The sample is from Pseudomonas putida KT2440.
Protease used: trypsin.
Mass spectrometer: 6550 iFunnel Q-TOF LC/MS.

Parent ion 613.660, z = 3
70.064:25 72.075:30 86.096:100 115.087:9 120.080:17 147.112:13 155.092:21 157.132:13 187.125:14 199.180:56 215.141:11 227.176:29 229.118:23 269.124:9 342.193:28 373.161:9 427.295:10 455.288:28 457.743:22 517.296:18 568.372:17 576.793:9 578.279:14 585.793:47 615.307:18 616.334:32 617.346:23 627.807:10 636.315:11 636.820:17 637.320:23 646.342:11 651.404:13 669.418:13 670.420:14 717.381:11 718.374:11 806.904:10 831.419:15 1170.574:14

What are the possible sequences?
LIDLLTPGNANAEEQLK
P(correct): 99%

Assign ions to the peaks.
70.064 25 P immonium
72.075 30 none
86.096 100 L/I immonium
115.087 9 none
120.080 17 none
147.112 13 y1
155.092 21 none
157.132 13 none
187.125 14 none
199.180 56 a2
215.141 11 LT internal
227.176 29 b2
229.118 23 ID internal
269.124 9 PGN internal
342.193 28 none
373.161 9 none
427.295 10 a4
455.288 28 b4
457.743 22 none
517.296 18 y4
568.372 17 b5
576.793 9 y11-H2O²⁺
578.279 14 none
585.793 47 y11²⁺
615.307 18 none
616.334 32 none
617.346 23 none
627.807 10 y12-NH3²⁺
636.315 11 y12²⁺
636.820 17 y12²⁺ isotope
637.320 23 y12²⁺ 2nd isotope
646.342 11 y5
651.404 13 b6-H2O
669.418 13 b6
670.420 14 none
717.381 11 y6
718.374 11 none
806.904 10 y15²⁺
831.419 15 y7
1170.574 14 y11

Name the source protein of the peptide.
Potassium binding protein Kbp (ygaU, Q88R76), residues 14 to 30.

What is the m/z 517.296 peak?
It is y4 at m/z 517.296: the last 4 residues (EQLK), charge 1+.